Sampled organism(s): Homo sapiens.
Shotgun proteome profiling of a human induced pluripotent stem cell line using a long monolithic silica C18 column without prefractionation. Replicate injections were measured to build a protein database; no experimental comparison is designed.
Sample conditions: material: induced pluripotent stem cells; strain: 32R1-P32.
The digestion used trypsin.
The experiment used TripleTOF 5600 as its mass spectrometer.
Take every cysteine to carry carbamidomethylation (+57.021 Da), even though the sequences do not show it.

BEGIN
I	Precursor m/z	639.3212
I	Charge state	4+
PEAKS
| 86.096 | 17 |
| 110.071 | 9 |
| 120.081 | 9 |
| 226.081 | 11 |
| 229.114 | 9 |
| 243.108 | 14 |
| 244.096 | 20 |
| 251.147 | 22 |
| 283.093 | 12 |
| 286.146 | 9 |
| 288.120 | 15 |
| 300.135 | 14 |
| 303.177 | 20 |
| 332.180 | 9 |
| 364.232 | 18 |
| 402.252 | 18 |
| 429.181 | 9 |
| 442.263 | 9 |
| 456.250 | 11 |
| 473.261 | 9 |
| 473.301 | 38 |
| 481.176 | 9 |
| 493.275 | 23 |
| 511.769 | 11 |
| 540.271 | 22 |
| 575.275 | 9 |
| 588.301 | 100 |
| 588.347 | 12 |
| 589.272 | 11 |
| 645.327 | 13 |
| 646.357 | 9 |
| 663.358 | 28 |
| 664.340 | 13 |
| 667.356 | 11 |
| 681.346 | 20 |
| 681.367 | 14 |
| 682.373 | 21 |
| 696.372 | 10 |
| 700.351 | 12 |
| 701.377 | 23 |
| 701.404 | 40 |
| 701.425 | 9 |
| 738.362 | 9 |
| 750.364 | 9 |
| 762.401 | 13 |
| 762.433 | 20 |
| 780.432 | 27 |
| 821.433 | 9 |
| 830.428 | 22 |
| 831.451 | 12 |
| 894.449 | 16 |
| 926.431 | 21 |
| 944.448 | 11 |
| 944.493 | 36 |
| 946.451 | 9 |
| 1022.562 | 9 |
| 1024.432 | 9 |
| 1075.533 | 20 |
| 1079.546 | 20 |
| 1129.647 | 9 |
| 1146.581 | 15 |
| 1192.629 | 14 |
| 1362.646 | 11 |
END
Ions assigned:
- 303.177: y2
- 402.252: y3
- 588.301: y5
- 701.404: y6
- 830.428: y7
- 944.493: y8
- 1075.533: y9
- 1362.646: y12
- 738.362: y13 2+
- 251.147: b2
- 364.232: b3
- 493.275: b4
- 681.367: b6
- 780.432: b7
- 511.769: b9 2+
- 1079.546: b10
- 540.271: b10 2+
- 1192.629: b11
- 286.146: y2-NH3
- 456.250: y4-NH3
- 663.358: b6-H2O
- 332.180: b6-H2O 2+
- 762.401: b7-H2O
- 243.108: internal NQ
- 288.120: internal SEA
- 86.096: immonium L/I
- 110.071: immonium H
Peptide: HLLESTVNQGLSEAMNELDAVQR, probability 0.99
Molecular formula: C106H176N32O39S | Calculated mass: 2553.2493 Da | Precursor mass error: +2.5 ppm | Share of listed intensity explained: 55% | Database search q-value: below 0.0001 | Organism: Homo sapiens | Precursor neutral mass: 2553.256 Da